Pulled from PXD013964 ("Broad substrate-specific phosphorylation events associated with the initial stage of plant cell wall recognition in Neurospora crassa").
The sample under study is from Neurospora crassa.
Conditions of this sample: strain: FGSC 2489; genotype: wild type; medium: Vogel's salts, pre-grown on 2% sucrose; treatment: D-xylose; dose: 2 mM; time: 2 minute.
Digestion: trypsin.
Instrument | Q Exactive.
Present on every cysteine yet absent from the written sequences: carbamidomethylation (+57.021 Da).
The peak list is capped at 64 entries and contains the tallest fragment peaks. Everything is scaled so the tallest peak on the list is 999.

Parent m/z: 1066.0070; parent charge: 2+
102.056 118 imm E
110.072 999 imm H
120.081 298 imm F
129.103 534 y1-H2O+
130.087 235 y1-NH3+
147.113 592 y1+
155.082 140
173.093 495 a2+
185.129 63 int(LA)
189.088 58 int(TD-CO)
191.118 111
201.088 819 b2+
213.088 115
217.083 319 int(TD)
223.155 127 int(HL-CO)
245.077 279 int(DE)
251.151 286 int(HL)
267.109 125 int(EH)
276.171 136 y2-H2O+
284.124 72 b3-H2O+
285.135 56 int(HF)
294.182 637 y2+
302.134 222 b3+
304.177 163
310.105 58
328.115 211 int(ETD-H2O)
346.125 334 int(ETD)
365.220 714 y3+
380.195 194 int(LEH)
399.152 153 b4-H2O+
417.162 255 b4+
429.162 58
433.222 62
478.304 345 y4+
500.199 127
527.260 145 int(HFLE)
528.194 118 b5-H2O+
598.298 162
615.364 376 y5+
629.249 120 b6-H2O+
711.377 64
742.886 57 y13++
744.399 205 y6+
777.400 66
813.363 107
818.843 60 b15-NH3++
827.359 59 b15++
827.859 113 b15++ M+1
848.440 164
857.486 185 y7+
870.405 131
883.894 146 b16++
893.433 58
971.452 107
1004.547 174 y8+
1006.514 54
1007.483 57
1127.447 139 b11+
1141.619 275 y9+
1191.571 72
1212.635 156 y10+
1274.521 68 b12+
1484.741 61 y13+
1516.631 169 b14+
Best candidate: AETDETNGTAHFLEHLAFK
Match probability: 99%
Chemical formula: C94H139N25O32
Monoisotopic mass: 2130.0018 Da
Error: -1.1 ppm
Explained intensity: 86%
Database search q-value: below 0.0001
Protein's organism: Neurospora crassa
Precursor neutral mass: 2129.999 Da